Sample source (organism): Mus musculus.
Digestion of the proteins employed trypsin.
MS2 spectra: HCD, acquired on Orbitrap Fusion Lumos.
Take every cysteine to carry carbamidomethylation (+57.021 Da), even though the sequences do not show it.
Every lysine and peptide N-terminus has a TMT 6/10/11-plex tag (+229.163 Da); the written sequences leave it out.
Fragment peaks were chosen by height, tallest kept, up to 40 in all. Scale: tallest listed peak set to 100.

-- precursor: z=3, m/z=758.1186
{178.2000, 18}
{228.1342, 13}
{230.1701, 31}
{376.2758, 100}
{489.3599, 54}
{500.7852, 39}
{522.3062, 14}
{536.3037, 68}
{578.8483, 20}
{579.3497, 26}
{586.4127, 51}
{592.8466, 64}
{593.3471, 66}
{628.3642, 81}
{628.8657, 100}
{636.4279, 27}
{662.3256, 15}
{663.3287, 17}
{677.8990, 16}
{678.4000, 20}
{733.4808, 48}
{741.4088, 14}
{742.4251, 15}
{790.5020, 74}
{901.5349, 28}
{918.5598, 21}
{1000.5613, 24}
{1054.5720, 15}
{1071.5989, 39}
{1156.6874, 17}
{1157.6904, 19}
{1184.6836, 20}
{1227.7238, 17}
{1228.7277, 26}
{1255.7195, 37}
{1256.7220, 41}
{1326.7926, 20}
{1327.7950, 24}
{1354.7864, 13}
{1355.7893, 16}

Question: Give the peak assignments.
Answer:
* 228.1342 = VQ internal
* 230.1701 = whole tag
* 376.2758 = y1
* 489.3599 = y2
* 500.7852 = b7(2+)
* 536.3037 = b8(2+)
* 592.8466 = b9(2+)
* 593.3471 = b9(2+) M+1
* 628.3642 = b10(2+)
* 628.8657 = b10(2+) M+1
* 636.4279 = y3
* 677.8990 = b11(2+)
* 678.4000 = b11(2+) M+1
* 733.4808 = y4
* 741.4088 = b5-NH3
* 790.5020 = y5
* 901.5349 = y6-NH3
* 918.5598 = y6
* 1000.5613 = b7
* 1054.5720 = b8-NH3
* 1071.5989 = b8
* 1156.6874 = a9
* 1157.6904 = a9 M+1
* 1184.6836 = b9
* 1227.7238 = a10
* 1228.7277 = a10 M+1
* 1255.7195 = b10
* 1256.7220 = b10 M+1
* 1326.7926 = a11
* 1327.7950 = a11 M+1
* 1354.7864 = b11
* 1355.7893 = b11 M+1

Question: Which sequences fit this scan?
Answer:
  GSRVEIEAIAVQGPFIK	0.99

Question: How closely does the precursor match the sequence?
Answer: -0.7 ppm, based on a calculated m/z of 758.1192.